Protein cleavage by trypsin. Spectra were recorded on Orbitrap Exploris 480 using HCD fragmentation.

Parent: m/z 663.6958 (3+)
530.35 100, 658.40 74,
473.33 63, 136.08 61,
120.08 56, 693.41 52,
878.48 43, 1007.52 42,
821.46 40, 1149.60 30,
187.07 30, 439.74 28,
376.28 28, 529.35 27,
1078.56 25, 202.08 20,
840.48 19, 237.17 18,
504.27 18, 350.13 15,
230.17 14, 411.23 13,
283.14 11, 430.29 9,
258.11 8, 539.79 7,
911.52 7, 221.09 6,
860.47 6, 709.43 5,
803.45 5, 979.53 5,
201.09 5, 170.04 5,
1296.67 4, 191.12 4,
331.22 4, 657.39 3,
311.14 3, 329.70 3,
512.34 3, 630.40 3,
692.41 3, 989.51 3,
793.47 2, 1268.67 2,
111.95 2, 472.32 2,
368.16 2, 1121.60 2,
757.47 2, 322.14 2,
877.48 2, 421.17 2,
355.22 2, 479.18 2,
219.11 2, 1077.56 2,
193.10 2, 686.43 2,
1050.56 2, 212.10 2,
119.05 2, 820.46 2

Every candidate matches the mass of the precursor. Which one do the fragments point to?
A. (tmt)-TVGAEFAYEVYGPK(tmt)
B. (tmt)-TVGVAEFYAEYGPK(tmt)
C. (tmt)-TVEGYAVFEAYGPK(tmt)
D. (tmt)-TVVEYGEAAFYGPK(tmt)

D, (tmt)-TVVEYGEAAFYGPK(tmt).

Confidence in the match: 99%
Peak assignments:
- y1, 376.28
- y2, 473.33
- y2++, 237.17
- y3, 530.35
- y4, 693.41
- y5, 840.48
- y6, 911.52
- b1, 331.22
- b2, 430.29
- b3, 529.35
- b4, 658.40
- b5, 821.46
- b6, 878.48
- b7, 1007.52
- b8, 1078.56
- b9, 1149.60
- b10, 1296.67
- y3-H2O, 512.34
- b5-H2O, 803.45
- b6-H2O, 860.47
- b7-H2O, 989.51
- a4, 630.40
- a5, 793.47
- a7, 979.53
- a8, 1050.56
- a9, 1121.60
- a10, 1268.67
- int(GE), 187.07
- int(AF-CO), 191.12
- int(YG-CO), 193.10
- int(EA), 201.09
- int(AF), 219.11
- int(YG), 221.09
- int(GEA), 258.11
- int(FY-CO), 283.14
- int(FY), 311.14
- int(EYG), 350.13
- int(FYG), 368.16
- int(YGEA), 421.17
- int(EYGE), 479.18
- immonium F, 120.08
- immonium Y, 136.08
- intact tag, 230.17